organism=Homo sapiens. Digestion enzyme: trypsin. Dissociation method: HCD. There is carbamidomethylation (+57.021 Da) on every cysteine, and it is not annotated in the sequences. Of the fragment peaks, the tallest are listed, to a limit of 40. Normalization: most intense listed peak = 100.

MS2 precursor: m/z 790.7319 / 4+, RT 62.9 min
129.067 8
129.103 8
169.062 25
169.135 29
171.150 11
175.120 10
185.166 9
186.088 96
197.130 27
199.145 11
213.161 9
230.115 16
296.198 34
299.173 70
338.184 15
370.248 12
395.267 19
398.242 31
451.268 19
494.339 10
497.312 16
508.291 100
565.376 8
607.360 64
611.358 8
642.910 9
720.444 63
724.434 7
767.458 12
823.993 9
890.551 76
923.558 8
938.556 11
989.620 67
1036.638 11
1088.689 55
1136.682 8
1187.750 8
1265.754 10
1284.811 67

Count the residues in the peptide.
It has 30 residues.

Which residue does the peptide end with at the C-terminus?
Arginine, written R.

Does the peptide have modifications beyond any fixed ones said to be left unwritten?
The answer is no.

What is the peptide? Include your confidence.
GQLVVNPEALKILSAITQPVVVVAIVGLYR
Est. probability: 99%
Other possibilities: none in contention

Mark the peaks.
169.062 b2-NH3; 169.135 int. PV-CO; 171.150 int. VV-CO; 175.120 y1; 185.166 int. LV-CO; 186.088 b2; 197.130 int. PV; 199.145 int. VV; 213.161 int. LV; 230.115 int. TQ; 296.198 int. PVV; 299.173 b3; 338.184 y2; 370.248 a4; 395.267 int. PVVV; 398.242 b4; 451.268 y3; 494.339 int. PVVVV; 497.312 b5; 508.291 y4; 565.376 int. PVVVVA; 607.360 y5; 611.358 b6; 642.910 y12++; 720.444 y6; 767.458 b15++; 823.993 b16++; 890.551 y8; 938.556 b18++; 989.620 y9; 1088.689 y10; 1187.750 y11; 1284.811 y12

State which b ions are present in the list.
b2, b3, b4, b5, b6, b15, b16 and b18.

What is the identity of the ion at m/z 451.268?
The peak at m/z 451.268 is y3: the last 3 residues (LYR), charge 1+.